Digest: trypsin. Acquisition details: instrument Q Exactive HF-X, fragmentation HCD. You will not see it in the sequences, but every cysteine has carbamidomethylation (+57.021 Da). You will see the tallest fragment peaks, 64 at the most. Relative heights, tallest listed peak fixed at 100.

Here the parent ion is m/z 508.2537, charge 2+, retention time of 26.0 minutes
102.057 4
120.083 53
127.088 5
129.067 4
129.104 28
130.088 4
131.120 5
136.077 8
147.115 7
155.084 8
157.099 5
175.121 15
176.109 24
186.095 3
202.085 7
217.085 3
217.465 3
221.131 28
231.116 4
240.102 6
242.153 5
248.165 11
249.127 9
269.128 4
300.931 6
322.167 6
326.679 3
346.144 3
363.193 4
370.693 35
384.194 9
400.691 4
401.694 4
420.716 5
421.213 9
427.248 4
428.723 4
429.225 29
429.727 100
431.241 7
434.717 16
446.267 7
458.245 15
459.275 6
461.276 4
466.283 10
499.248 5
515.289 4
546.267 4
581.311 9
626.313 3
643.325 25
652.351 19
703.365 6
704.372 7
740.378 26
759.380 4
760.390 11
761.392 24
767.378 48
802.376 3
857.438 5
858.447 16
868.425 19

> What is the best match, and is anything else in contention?
FTDADYKR
Estimated probability: 99%

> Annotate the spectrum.
m/z 120.083: Imm-F
m/z 767.378: y6
m/z 221.131: a2
m/z 868.425: y7
m/z 652.351: y5
m/z 434.717: y7++
m/z 175.121: y1
m/z 466.283: y3
m/z 249.127: b2
m/z 384.194: y6++
m/z 581.311: y4
m/z 136.077: Imm-Y
m/z 499.248: p-H2O++
m/z 231.116: b2-H2O
m/z 326.679: y5++
m/z 346.144: b3-H2O

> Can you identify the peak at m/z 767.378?
You are looking at y6 at m/z 767.378, which corresponds to the last 6 residues (DADYKR), charge 1+.